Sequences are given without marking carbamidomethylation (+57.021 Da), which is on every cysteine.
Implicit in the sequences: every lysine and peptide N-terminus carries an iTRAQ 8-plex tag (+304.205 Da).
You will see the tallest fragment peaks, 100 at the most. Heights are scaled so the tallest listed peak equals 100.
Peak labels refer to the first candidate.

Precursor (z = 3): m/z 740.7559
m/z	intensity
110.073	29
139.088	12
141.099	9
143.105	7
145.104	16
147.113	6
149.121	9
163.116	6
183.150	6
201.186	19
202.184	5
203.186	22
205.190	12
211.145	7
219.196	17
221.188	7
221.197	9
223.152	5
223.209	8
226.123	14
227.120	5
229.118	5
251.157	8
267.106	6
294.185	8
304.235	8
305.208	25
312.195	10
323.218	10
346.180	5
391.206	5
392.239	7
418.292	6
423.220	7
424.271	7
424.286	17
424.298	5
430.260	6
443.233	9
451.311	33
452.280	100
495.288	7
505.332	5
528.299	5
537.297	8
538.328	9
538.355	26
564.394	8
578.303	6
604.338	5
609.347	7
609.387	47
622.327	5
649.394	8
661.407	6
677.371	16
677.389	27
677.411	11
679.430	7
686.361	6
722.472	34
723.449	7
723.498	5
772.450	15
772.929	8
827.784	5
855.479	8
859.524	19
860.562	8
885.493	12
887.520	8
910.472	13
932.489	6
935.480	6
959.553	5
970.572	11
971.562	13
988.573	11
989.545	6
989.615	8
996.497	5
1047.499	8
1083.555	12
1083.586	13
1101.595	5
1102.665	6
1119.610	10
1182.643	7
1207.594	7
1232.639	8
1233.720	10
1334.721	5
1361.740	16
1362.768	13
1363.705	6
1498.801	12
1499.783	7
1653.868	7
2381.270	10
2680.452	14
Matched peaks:
451.311  y1
538.355  y2
609.387  y3
722.472  y4
859.524  y5
772.450  y11²⁺
452.280  b1
677.389  b3
887.520  b5
988.573  b6
1119.610  b7
1361.740  b9
1498.801  b10
885.493  b13²⁺
970.572  b6-H2O
971.562  b6-NH3
1101.595  b7-H2O
424.286  a1
649.394  a3
183.150  PL-CO internal
211.145  PL internal
267.106  EH internal
346.180  LTM internal
443.233  PLTM internal
110.073  immonium H
Interpretation: FPQPLTMLEHLASK
Posterior probability: 0.99
Close rivals: nothing close
Modified residues: only the fixed ones | Theoretical neutral mass: 2219.2598 Da | Mass error: -6.3 ppm | Cleavages seen: 10 of 13 | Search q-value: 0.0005 | Protein: Glucosidase II alpha subunit (GANAB, A0ABI8ARR4) | Residues: 446-459 | Taxon: Felis catus | Measured neutral mass: 2219.246 Da | Order not shown by the fragments: P2-Q3, P4-L5, L8-E9

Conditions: The material is from Felis catus. Recorded for this sample: time: 7 days post-infection. Cleavage enzyme: trypsin. MS instrument: TripleTOF 5600.